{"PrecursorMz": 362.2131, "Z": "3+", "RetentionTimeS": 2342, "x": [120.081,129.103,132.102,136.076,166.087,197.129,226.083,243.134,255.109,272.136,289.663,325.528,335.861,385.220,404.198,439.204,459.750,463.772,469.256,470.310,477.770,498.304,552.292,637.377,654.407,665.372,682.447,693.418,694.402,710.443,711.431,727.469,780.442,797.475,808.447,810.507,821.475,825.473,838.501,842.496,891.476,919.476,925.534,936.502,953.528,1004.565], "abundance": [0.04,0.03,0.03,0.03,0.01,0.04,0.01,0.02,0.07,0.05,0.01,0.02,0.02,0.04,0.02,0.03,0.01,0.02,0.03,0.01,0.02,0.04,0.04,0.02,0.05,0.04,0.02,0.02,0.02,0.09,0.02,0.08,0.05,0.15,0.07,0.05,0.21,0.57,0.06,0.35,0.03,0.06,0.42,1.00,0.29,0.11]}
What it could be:
1. DRIIRGNQL | 99%
Modifications: none; Elemental formula: C45H81N17O14; Calculated monoisotopic mass: 1083.6149 Da; Precursor error: +2.4 ppm; Matched intensity: 65%; Backbone bonds with an ion: 7 of 8; Source protein: COP9 signalosome complex subunit 4 (COPS4, Q9BT78); Position in protein: 270-278; Species: Homo sapiens; Measured neutral mass: 1083.617 Da
Annotated peaks:
y1+: 132.102
b2+: 272.136
b3+: 385.220
b4+: 498.304
b5+: 654.407
b6+: 711.431
b7+: 825.473
b8+: 953.528
y2-NH3+: 243.134
b2-NH3+: 255.109
b5-NH3+: 637.377
b6-H2O+: 693.418
b6-NH3+: 694.402
b7-NH3+: 808.447
b8-NH3+: 936.502
a4+: 470.310
a7+: 797.475
a8+: 925.534

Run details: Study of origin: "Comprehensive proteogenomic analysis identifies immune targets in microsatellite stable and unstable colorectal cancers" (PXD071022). The sample derives from Homo sapiens. Sample preparation did not include digestion with a protease. These spectra were measured on Orbitrap Ascend.